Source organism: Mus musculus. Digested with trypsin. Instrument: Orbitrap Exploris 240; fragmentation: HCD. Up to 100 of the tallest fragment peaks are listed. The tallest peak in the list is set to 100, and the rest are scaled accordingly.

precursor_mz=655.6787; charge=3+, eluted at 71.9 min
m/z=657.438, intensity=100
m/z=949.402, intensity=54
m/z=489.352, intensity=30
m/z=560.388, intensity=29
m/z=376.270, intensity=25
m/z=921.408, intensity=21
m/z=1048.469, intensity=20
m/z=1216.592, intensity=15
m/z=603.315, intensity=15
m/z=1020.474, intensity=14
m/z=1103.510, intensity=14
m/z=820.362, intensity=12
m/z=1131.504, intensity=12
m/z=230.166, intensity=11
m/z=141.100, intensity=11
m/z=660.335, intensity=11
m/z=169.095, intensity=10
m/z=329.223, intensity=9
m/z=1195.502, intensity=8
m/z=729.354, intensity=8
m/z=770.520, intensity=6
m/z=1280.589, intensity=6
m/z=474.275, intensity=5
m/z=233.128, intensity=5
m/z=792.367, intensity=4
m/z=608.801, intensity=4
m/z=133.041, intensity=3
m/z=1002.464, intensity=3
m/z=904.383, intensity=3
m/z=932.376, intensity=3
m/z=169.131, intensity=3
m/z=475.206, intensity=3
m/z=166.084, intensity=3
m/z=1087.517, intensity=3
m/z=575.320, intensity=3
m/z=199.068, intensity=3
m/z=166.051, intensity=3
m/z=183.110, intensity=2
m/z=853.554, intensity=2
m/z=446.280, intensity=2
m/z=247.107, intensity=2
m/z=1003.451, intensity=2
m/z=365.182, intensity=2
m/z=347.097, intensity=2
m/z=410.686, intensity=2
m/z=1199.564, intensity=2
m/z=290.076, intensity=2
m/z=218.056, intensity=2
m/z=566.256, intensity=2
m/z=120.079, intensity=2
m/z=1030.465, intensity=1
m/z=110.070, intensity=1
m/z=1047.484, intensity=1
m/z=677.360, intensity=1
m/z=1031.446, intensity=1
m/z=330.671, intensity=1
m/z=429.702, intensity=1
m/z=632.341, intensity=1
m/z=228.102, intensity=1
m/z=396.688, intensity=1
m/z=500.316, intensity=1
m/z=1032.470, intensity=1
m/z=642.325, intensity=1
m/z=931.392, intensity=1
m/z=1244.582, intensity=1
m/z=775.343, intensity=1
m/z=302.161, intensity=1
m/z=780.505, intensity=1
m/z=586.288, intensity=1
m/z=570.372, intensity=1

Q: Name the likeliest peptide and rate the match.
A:
1. RFGLEGC[Carbamidomethyl]EVM[Oxidation]IPALK[TMT6plex]: 99%

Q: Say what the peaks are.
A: 376.270 [y1] | 489.352 [y2] | 560.388 [y3] | 657.438 [y4] | 329.223 [y4(2+)] | 770.520 [y5] | 474.275 [b4] | 603.315 [b5] | 302.161 [b5(2+)] | 660.335 [b6] | 330.671 [b6(2+)] | 820.362 [b7] | 410.686 [b7(2+)] | 949.402 [b8] | 475.206 [b8(2+)] | 1048.469 [b9] | 1195.502 [b10] | 853.554 [y6-64] | 586.288 [b5-17] | 642.325 [b6-18] | 931.392 [b8-18] | 932.376 [b8-17] | 1030.465 [b9-18] | 1031.446 [b9-17] | 1131.504 [b10-64] | 1244.582 [b11-64] | 446.280 [a4] | 575.320 [a5] | 632.341 [a6] | 792.367 [a7] | 921.408 [a8] | 1020.474 [a9] | 141.100 [internal PA-28] | 169.095 [internal PA] | 218.056 [internal GC[Carbamidomethyl]] | 247.107 [internal VM[Oxidation]] | 290.076 [internal C[Carbamidomethyl]E] | 347.097 [internal EGC[Carbamidomethyl]] | 120.079 [immonium F] | 133.041 [immonium C(cam)] | 230.166 [cleaved tag]

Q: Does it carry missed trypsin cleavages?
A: 1 skipped, after R1.